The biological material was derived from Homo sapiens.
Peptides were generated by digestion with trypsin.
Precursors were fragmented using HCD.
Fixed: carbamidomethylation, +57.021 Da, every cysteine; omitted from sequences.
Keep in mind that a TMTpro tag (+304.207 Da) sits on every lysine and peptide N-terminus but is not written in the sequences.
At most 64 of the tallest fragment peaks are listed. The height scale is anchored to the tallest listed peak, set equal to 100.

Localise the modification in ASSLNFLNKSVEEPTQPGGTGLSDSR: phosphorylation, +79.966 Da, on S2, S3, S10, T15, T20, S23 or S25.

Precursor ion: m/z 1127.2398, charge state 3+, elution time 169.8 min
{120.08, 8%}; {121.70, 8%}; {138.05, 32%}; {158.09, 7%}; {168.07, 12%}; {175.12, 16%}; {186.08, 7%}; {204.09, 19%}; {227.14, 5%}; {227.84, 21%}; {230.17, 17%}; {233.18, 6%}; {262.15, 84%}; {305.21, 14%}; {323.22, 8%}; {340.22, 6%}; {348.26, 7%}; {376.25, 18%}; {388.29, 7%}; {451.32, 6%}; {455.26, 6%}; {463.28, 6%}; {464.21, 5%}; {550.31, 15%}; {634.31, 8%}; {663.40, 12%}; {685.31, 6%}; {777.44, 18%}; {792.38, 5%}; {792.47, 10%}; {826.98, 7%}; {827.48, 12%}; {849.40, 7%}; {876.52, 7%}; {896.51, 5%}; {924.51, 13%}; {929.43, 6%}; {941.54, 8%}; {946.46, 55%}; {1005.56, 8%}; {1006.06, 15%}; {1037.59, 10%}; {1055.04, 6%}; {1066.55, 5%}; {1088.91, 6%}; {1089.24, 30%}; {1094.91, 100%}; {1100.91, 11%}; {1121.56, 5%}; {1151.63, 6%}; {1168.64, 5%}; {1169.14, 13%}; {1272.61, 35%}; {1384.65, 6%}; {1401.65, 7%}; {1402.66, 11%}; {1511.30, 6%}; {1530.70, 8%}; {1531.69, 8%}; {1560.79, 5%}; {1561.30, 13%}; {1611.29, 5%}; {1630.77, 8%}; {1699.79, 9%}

The ions y13 at 1272.61, y14 at 1401.65 and y15 at 1530.70 fit S10 and not T15. The site that agrees with b3 at 550.31, b5 at 777.44 and b6 at 924.51 is S10 and not S3. S10, not S2, is consistent with b3 at 550.31, b5 at 777.44 and b6 at 924.51. Site = S10; peptide = ASSLNFLNKS(ph)VEEPTQPGGTGLSDSR.

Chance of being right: 99%
Matched peaks: 120.08 F immonium | 158.09 y1-NH3 | 175.12 y1 | 262.15 y2 | 305.21 cleaved tag | 348.26 a1 | 376.25 b1 | 463.28 b2 | 464.21 y4 | 550.31 b3 | 634.31 y6 | 663.40 b4 | 777.44 b5 | 792.38 y8 | 792.47 b9^2+ | 826.98 b10-H3PO4^2+ | 827.48 b10-H3PO4^2+ M+1 | 849.40 y9 | 876.52 b11-H3PO4^2+ | 896.51 a6 | 924.51 b6 | 929.43 y10-NH3 | 946.46 y10 | 1005.56 b13-H3PO4^2+ | 1006.06 b13-H3PO4^2+ M+1 | 1037.59 b7 | 1121.56 precursor-NH3^3+ | 1151.63 b8 | 1168.64 b16-H3PO4^2+ | 1169.14 b16-H3PO4^2+ M+1 | 1272.61 y13 | 1401.65 y14 | 1402.66 y14 M+1 | 1530.70 y15 | 1531.69 y15 M+1